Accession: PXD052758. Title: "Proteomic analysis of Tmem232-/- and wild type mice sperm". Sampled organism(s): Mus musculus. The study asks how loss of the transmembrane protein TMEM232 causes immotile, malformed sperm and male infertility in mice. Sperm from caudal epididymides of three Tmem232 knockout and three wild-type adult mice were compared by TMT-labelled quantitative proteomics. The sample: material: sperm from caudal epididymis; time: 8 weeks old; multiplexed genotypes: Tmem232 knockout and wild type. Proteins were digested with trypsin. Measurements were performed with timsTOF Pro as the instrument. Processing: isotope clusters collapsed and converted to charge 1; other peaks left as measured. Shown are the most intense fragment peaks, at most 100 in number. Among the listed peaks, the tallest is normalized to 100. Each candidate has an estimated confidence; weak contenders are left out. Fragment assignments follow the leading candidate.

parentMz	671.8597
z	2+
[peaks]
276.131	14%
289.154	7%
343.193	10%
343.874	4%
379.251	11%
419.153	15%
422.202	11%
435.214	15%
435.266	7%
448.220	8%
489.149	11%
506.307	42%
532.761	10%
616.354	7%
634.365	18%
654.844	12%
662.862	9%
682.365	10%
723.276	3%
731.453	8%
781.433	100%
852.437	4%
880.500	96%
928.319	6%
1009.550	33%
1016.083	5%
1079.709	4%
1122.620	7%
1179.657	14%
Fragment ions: 435.266 -> y3; 506.307 -> y4; 634.365 -> y5; 781.433 -> y6; 880.500 -> y7; 1009.550 -> y8; 1122.620 -> y9; 1179.657 -> y10; 662.862 -> parent-H2O++; 276.131 -> internal FQ
Possible sequences:
- YGLEVFQAFLR 99%
Chemical formula: C65H95N15O16 | Precursor error: -2.4 ppm | Matched intensity: 68% | Cleavages seen: 8 of 10